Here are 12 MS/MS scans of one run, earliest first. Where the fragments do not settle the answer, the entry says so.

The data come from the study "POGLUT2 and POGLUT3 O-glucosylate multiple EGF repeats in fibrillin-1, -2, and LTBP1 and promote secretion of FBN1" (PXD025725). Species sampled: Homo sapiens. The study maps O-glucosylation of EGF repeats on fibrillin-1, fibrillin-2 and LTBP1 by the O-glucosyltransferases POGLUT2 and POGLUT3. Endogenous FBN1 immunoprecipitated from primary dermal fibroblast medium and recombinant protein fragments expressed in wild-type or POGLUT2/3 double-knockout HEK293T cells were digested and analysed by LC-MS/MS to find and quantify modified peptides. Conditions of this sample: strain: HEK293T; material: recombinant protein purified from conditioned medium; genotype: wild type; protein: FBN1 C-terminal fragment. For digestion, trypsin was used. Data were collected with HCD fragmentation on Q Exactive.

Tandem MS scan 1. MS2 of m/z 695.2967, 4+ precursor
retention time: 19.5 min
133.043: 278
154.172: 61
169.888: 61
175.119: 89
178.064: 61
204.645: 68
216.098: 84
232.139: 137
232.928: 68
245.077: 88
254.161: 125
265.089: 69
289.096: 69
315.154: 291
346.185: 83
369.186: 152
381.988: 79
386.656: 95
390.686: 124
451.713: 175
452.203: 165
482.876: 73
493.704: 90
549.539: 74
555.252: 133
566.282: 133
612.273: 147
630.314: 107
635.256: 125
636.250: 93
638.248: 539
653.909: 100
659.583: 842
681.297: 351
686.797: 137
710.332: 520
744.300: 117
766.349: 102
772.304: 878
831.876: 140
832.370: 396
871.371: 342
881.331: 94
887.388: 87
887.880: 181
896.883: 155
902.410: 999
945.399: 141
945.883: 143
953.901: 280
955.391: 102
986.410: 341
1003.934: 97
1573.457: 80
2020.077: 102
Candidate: RPDGEGC[Carbamidomethyl]VDENEC[Carbamidomethyl]QTKPGIC[Carbamidomethyl]ENGR with an M+1 precursor (toss-up, 60%) / RPDGEGC[Carbamidomethyl]VDEN[Deamidated]EC[Carbamidomethyl]QTKPGIC[Carbamidomethyl]ENGR (long shot, 25%)
From protein: Fibrillin-1 (FBN1, P35555)
Peaks accounted for for the first candidate:
C(cam) immonium	133.043
y1	175.119
y2	232.139
int(DE)	245.077
b2	254.161
int(C[Carbamidomethyl]Q)	289.096
y3	346.185
b3	369.186
b7++	386.656
y8++	451.713
b9++	493.704
b5	555.252
y10++	566.282
b6	612.273
y11++	630.314
y5	635.256
y12++	710.332
b7	772.304
y14++	831.876
y14++ isotope	832.370
b8	871.371
y15-H2O++	887.388
y15-NH3++	887.880
y8	902.410
y16-NH3++	945.399
y16++	953.901
b9	986.410

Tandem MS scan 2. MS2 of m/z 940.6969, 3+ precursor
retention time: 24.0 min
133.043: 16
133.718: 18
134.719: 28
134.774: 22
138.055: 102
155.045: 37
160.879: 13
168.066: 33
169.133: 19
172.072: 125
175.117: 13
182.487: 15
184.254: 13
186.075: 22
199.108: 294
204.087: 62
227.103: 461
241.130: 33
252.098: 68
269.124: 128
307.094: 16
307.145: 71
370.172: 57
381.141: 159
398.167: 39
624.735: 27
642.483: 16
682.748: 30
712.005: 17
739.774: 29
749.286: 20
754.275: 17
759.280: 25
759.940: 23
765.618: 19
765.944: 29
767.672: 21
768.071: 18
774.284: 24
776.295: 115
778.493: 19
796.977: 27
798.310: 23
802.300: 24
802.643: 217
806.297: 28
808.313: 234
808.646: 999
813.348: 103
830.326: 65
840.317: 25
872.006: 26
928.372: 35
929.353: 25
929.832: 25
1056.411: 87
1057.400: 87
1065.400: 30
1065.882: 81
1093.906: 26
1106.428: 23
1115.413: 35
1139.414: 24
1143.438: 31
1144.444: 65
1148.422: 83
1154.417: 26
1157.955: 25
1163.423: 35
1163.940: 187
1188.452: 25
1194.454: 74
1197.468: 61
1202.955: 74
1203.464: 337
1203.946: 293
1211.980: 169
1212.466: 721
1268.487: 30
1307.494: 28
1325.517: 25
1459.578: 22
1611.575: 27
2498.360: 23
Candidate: GNPEPPVSGEMDDNSLSPEAC[Carbamidomethyl]YEC[Carbamidomethyl]K with a potassium ion in place of a proton (+37.956 Da); the site is not settled (toss-up, 40%) / another sequence or form (toss-up, 60%)
Peaks accounted for:
C(cam) immonium	133.043
b2-NH3	155.045
b2	172.072
a3	241.130
b3-NH3	252.098
b3	269.124
y2	307.145
a4	370.172
b4-NH3	381.141
b4	398.167
y5	759.280
y6	830.326
y8	1056.411
y18++	1065.400
b11-H2O	1115.413
y9	1143.438
y20-H2O++	1154.417
y20++	1163.423
y21-H2O++	1202.955
y21-NH3++	1203.464
y21++	1211.980

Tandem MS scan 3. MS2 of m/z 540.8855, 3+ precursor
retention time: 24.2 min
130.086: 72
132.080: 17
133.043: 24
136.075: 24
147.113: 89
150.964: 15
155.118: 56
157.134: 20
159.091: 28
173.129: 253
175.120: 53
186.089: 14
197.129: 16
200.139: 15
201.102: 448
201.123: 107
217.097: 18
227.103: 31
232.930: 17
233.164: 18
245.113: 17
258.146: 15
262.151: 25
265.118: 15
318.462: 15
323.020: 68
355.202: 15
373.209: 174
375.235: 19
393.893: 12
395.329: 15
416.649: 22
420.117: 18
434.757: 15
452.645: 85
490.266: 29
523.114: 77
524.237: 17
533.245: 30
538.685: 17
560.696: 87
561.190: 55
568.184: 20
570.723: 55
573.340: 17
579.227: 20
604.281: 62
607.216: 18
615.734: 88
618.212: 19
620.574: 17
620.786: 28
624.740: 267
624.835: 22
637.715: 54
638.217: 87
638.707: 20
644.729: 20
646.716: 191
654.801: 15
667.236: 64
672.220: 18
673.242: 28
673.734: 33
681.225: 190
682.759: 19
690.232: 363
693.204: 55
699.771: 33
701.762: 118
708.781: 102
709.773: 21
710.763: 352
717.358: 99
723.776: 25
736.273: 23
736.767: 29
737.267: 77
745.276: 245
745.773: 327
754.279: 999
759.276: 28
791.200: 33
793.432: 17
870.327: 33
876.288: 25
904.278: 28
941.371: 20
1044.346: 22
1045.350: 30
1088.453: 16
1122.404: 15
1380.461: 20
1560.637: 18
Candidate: LSGDC[Carbamidomethyl]FADLAC[Carbamidomethyl]PEK, carrying a potassium ion in place of a proton (+37.956 Da) at an undetermined site (very likely, 90%)
From protein: Slit homolog 2 protein (SLIT2, O94813)
Peaks accounted for:
y1-NH3	130.086
C(cam) immonium	133.043
y1	147.113
a2	173.129
b2	201.123
int(PE)	227.103
b3	258.146
y3-H2O	355.202
y3	373.209
int(SGDC[Carbamidomethyl])	420.117
y4	533.245
y5	604.281
y10-H2O++	615.734
y10++	624.740
y11-H2O++	673.242
y11-NH3++	673.734
y12-H2O++	701.762
y12++	710.763
y6	717.358
y13-H2O++	745.276
y13-NH3++	745.773
y13++	754.279
y7	870.327
a8	876.288
b8	904.278
y8	941.371
y9	1088.453

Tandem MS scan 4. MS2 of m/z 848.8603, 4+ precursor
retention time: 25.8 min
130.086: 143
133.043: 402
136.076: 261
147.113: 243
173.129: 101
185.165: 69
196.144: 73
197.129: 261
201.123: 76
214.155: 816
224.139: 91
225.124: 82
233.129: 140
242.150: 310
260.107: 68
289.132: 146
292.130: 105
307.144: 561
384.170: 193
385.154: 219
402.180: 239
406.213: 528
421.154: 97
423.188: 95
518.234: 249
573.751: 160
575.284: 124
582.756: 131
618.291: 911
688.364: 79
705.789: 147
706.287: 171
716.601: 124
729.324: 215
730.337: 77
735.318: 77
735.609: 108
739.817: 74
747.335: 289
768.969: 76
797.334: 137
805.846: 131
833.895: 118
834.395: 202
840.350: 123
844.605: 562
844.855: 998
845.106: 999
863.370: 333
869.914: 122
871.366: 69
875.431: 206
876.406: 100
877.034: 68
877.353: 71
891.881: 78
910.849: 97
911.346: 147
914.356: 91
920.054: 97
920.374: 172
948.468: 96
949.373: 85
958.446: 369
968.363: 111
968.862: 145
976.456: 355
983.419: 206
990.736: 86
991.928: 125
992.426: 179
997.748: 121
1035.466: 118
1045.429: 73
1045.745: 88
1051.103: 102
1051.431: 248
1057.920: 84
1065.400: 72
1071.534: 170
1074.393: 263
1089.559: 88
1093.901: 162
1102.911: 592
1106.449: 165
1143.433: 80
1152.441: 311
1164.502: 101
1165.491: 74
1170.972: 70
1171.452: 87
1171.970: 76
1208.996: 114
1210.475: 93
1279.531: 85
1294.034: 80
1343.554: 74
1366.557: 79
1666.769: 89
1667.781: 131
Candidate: QIC[Carbamidomethyl]PYGSGIIVGPDDSAVDMDEC[Carbamidomethyl]KEPDVC[Carbamidomethyl]K + a potassium ion in place of a proton (+37.956 Da) (site open) (very likely, 90%)
From protein: Fibrillin-1 (FBN1, P35555)
Peaks accounted for:
y1-NH3	130.086
C(cam) immonium	133.043
Y immonium	136.076
y1	147.113
a2	214.155
b2-H2O	224.139
b2-NH3	225.124
b2	242.150
int(VC[Carbamidomethyl])	260.107
y2-H2O	289.132
y2	307.144
b3-H2O	384.170
b3-NH3	385.154
b3	402.180
y3	406.213
int(C[Carbamidomethyl]PY)	421.154
y8++	518.234
y9-H2O++	573.751
int(PYGSGI)	575.284
y9++	582.756
y5	618.291
y11++	705.789
y11++ isotope	706.287
y18+++	716.601
y6-H2O	729.324
y19+++	735.609
y6	747.335
p-NH3++++	844.605
p-NH3++++ isotope	844.855
p-NH3++++ 2nd isotope	845.106
b8	863.370
y7	875.431
a9	948.468
b9-H2O	958.446
y16++	968.363
y16++ isotope	968.862
b9	976.456
y27+++	997.748
y8	1035.466
y28+++	1051.103
y28+++ isotope	1051.431
y18-H2O++	1065.400
b10-H2O	1071.534
y18++	1074.393
y19-H2O++	1093.901
y19++	1102.911
y20-H2O++	1143.433
y20++	1152.441
y9	1164.502
y21++	1208.996
y10	1279.531
y23++	1294.034

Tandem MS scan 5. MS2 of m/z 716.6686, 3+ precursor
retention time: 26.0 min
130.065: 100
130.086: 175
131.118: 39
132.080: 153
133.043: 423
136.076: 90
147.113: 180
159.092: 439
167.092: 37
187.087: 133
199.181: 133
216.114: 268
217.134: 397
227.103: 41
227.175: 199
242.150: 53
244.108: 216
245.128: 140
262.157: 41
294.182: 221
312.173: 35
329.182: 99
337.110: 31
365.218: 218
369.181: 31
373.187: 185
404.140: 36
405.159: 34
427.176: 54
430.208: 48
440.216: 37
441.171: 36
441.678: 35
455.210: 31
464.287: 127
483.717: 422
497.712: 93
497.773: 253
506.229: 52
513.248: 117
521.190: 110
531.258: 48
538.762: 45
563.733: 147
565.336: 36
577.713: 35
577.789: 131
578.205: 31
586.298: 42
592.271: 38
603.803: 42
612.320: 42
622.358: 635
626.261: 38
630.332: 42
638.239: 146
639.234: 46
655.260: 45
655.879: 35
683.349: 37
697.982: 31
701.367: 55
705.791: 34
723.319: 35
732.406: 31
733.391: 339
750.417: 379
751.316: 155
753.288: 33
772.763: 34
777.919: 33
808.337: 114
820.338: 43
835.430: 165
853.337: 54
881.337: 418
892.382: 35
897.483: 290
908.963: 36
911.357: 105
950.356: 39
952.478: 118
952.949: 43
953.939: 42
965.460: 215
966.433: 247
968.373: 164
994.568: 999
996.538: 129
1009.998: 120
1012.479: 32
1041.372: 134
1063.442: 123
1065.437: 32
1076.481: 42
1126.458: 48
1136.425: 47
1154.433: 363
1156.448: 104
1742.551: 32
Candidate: GWGPH[Carbamidomethyl]C[Carbamidomethyl]EIC[Carbamidomethyl]PFQGTVAFK (likely, 65%) / another sequence or form (long shot, 35%)
Peaks accounted for:
y1-NH3	130.086
C(cam) immonium	133.043
y1	147.113
W immonium	159.092
a2	216.114
b2	244.108
y2	294.182
int(GTVA)	329.182
y3	365.218
int(PFQ)	373.187
int(C[Carbamidomethyl]PF)	405.159
int(PFQG)	430.208
b7++	441.171
y4	464.287
b8++	497.712
y9++	497.773
int(PFQGT)	531.258
y5	565.336
y10++	577.789
b5	592.271
y6	622.358
b10++	626.261
y7-H2O	732.406
y7-NH3	733.391
y7	750.417
a7	853.337
b7	881.337
b15++	892.382
y8	897.483
y16++	952.949

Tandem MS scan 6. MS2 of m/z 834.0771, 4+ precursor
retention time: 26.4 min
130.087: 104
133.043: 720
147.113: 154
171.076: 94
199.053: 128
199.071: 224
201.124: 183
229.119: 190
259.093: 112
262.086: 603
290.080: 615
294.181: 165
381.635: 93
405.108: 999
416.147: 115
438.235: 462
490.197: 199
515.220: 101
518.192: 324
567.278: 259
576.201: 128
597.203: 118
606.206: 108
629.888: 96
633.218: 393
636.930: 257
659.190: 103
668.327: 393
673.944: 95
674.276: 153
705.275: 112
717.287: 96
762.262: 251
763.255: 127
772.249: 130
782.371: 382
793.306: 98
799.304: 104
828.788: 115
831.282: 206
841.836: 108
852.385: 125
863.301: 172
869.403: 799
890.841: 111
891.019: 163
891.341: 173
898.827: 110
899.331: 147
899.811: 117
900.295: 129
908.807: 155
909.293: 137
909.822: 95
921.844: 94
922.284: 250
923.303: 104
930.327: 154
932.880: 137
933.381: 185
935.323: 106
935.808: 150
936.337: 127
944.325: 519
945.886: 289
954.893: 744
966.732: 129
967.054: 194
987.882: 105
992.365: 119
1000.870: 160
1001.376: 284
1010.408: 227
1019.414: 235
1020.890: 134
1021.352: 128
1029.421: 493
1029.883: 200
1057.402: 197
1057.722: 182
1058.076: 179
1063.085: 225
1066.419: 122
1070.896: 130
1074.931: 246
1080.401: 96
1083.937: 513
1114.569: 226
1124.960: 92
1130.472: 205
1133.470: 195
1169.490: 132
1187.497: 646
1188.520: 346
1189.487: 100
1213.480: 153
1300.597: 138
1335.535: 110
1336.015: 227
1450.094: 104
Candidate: C[Carbamidomethyl]EDIDEC[Carbamidomethyl]LNPSTC[Carbamidomethyl]PDEQC[Carbamidomethyl]VNSPGSYQC[Carbamidomethyl]V (toss-up, 60%) / another sequence or form (toss-up, 40%)
Peaks accounted for:
a1	133.043
a2	262.086
b2	290.080
b3	405.108
a4	490.197
b4	518.192
b5	633.218
b6	762.262
b7	922.284

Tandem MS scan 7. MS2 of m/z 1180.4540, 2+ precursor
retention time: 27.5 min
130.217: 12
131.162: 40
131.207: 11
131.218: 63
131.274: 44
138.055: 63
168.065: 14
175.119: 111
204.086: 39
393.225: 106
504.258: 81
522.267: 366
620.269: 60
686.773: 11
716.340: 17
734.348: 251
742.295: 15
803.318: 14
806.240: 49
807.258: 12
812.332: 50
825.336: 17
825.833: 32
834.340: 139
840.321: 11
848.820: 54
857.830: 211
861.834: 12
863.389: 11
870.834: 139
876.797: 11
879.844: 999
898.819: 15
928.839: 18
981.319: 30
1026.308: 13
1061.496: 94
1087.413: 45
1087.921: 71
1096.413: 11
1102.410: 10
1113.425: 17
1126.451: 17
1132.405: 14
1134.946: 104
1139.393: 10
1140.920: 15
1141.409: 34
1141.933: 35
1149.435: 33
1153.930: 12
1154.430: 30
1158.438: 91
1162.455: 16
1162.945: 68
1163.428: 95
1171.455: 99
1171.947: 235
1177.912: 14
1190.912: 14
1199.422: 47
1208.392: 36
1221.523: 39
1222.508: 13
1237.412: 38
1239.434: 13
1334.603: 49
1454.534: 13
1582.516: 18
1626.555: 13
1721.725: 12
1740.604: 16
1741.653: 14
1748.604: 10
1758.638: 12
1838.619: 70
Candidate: GEGWGDPC[Carbamidomethyl]ELC[Carbamidomethyl]PTEPDEAFR plus a potassium ion in place of a proton (+37.956 Da), site not determined (very likely, 90%)
From protein: Fibrillin-1 (FBN1, P35555)
Peaks accounted for:
y1	175.119
y3	393.225
y4-H2O	504.258
y4	522.267
y5-NH3	620.269
y6-H2O	716.340
y6	734.348
y12-H2O++	742.295
y7	863.389
y14-H2O++	870.834
y14++	879.844
y15-NH3++	928.839
b9	1026.308
y9	1061.496
y18++	1087.413
y18++ isotope	1087.921
b10	1139.393
p-H2O++	1171.455
p-NH3++	1171.947
y10	1221.523
y11	1334.603
b14	1626.555
y14-NH3	1741.653
b16	1838.619

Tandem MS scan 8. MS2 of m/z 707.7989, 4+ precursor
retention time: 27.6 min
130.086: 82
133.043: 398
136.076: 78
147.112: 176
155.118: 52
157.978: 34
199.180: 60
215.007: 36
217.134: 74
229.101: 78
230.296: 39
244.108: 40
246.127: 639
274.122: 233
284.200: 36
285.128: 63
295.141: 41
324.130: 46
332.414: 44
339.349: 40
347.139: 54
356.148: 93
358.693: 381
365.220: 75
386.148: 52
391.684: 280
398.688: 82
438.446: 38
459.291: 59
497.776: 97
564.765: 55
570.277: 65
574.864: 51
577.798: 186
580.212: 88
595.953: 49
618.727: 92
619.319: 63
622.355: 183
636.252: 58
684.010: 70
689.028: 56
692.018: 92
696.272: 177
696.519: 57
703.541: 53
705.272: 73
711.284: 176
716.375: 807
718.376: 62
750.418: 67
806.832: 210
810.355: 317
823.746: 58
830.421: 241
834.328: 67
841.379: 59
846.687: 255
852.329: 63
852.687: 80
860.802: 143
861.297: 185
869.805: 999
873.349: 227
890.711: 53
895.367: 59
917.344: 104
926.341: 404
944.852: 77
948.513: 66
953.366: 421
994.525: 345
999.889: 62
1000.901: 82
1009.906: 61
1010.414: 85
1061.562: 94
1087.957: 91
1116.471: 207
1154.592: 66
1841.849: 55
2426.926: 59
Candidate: C[Carbamidomethyl]LEGHGGVLC[Carbamidomethyl]DEEEDLFNPC[Carbamidomethyl]QAIK plus a potassium ion in place of a proton (+37.956 Da), site not determined (very likely, 90%)
From protein: Slit homolog 2 protein (SLIT2, O94813)
Peaks accounted for:
y1-NH3	130.086
a1	133.043
y1	147.112
a2	246.127
b2	274.122
int(EGH)	324.130
b7-H2O++	347.139
b7++	356.148
y6++	358.693
int(PC[Carbamidomethyl]Q)	386.148
y4	459.291
b11++	618.727
y5	619.319
b6-H2O	636.252
p-NH3++++	703.541
b7	711.284
y6	716.375
b8	810.355
y7	830.421
b15-H2O++	860.802
b15-H2O++ isotope	861.297
b15++	869.805
y14++	873.349
b16-H2O++	917.344
b16++	926.341
y15-NH3++	944.852
y15++	953.366
b17++	999.889
y16-H2O++	1000.901
y16++	1009.906
y16++ isotope	1010.414
y18++	1087.957
y19++	1116.471

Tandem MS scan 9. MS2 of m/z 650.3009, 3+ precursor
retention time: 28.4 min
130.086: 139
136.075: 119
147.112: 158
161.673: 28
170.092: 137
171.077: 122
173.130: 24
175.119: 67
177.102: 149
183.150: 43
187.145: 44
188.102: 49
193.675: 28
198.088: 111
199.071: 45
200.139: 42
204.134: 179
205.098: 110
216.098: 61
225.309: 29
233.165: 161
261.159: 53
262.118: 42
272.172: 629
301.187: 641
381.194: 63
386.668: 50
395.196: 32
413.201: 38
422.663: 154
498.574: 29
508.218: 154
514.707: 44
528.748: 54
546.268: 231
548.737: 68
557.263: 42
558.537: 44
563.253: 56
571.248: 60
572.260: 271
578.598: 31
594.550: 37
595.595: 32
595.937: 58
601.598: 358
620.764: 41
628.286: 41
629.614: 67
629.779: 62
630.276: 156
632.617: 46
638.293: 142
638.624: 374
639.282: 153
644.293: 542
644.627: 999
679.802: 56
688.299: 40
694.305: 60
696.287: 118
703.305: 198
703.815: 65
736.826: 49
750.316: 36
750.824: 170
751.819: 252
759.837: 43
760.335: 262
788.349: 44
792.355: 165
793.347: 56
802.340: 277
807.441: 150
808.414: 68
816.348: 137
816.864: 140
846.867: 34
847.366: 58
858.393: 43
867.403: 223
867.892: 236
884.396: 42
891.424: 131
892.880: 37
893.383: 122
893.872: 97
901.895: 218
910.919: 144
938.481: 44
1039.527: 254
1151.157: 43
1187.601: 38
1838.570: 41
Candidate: no confident match

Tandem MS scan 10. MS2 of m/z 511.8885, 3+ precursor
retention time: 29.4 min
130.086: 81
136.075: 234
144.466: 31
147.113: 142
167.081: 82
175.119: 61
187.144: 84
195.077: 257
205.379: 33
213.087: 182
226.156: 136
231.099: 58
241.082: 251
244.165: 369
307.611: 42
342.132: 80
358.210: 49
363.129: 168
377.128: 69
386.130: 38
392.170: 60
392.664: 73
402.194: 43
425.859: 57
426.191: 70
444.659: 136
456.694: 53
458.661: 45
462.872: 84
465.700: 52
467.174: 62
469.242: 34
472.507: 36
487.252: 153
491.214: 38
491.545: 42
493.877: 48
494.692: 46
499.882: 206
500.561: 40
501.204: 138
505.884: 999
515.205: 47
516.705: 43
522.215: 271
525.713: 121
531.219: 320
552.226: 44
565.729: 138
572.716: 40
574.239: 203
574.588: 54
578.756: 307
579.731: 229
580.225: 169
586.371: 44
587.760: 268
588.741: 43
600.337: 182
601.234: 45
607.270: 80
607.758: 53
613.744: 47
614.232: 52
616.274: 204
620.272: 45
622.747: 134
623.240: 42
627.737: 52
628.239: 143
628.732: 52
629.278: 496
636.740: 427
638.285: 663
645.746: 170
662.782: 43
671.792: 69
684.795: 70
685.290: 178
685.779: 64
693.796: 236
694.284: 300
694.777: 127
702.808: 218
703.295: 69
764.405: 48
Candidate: EETLMEYLENPK + a potassium ion in place of a proton (+37.956 Da) (site open) (very likely, 90%)
Peaks accounted for:
y1-NH3	130.086
Y immonium	136.075
y1	147.113
y2-H2O	226.156
a2	231.099
b2-H2O	241.082
y2	244.165
b3-H2O	342.132
y3	358.210
y10+++	425.859
y10+++ isotope	426.191
y7-H2O++	456.694
y7++	465.700
y4-H2O	469.242
y4	487.252
p-H2O+++	505.884
y8-H2O++	522.215
y8++	531.219
y9-H2O++	578.756
y9++	587.760
y5	600.337
y10-H2O++	629.278
y10++	638.285
y11-H2O++	693.796
y11-NH3++	694.284
y11++	702.808

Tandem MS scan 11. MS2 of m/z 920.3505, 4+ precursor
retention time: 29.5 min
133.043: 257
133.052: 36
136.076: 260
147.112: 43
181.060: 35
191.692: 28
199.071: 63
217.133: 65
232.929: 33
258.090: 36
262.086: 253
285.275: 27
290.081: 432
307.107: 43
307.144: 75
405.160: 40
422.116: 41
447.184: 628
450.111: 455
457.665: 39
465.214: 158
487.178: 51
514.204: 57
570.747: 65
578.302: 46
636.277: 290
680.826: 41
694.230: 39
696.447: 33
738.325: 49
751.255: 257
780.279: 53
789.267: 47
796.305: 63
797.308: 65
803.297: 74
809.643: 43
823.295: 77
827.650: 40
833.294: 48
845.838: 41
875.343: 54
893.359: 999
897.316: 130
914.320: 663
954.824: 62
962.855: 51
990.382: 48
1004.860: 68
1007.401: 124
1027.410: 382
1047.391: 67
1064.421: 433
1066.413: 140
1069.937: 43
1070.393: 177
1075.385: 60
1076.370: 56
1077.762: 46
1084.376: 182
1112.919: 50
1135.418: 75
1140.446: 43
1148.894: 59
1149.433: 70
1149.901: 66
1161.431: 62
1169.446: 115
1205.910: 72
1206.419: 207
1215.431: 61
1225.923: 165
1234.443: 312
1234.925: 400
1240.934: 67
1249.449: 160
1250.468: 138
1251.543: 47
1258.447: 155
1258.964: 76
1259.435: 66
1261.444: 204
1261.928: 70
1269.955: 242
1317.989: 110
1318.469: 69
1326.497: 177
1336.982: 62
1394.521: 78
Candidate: C[Carbamidomethyl]EC[Carbamidomethyl]PFGYILAGNEC[Carbamidomethyl]VDTDEC[Carbamidomethyl]SVGNPC[Carbamidomethyl]GNGTC[Carbamidomethyl]K + a potassium ion in place of a proton (+37.956 Da) (site open) (very likely, 90%)
From protein: Fibrillin-1 (FBN1, P35555)
Peaks accounted for:
a1	133.043
Y immonium	136.076
y1	147.112
int(C[Carbamidomethyl]P)	258.090
a2	262.086
b2	290.081
y2	307.144
int(C[Carbamidomethyl]PF)	405.160
a3	422.116
y8++	447.184
b3	450.111
y4	465.214
y6	636.277
b5	694.230
b6	751.255
y14-H2O++	780.279
y14++	789.267
y7	796.305
y7 isotope	797.308
y8-H2O	875.343
y8	893.359
y16++	897.316
b7	914.320
y17++	954.824
y9-NH3	990.382
y9	1007.401
b8	1027.410
y10-NH3	1047.391
y10	1064.421
y19-H2O++	1075.385
y19++	1084.376
y20++	1148.894
y21++	1205.910
y22-NH3++	1225.923
y22++	1234.443
y23-NH3++	1261.444
y23++	1269.955
y24-NH3++	1317.989
y24++	1326.497

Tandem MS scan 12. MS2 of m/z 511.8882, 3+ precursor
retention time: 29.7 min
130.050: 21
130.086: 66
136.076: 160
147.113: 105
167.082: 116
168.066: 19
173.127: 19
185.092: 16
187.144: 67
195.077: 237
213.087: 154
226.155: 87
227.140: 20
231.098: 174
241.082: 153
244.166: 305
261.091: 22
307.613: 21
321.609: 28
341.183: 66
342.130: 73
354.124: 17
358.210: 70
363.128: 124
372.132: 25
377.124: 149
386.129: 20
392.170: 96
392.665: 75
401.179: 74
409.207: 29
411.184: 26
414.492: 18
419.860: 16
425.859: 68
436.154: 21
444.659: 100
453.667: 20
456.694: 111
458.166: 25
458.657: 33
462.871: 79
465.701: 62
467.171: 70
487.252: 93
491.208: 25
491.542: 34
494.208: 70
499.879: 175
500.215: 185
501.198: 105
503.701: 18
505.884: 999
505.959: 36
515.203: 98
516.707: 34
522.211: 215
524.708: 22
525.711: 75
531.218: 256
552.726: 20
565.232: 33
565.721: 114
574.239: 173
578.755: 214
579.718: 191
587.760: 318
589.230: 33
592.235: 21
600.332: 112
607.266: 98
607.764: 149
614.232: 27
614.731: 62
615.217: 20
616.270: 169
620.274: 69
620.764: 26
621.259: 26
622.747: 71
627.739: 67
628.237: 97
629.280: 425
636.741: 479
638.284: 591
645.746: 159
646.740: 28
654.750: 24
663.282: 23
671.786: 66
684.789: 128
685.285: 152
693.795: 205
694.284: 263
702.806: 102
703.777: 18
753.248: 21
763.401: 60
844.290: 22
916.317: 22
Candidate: EETLMEYLENPK and a calcium ion in place of two protons (+37.947 Da), position not fixed by the fragments (very likely, 90%)
Peaks accounted for:
y1-NH3	130.086
Y immonium	136.076
y1	147.113
y2-H2O	226.155
y2-NH3	227.140
a2	231.098
b2-H2O	241.082
y2	244.166
y3-NH3	341.183
b3-H2O	342.130
y3	358.210
y10+++	425.859
y7-H2O++	456.694
y7++	465.701
y4	487.252
p-H2O+++	505.884
y8-H2O++	522.211
y8++	531.218
y9-H2O++	578.755
y9++	587.760
y5	600.332
y10-H2O++	629.280
y10++	638.284
y11-H2O++	693.795
y11++	702.806
b6-H2O	753.248
y6	763.401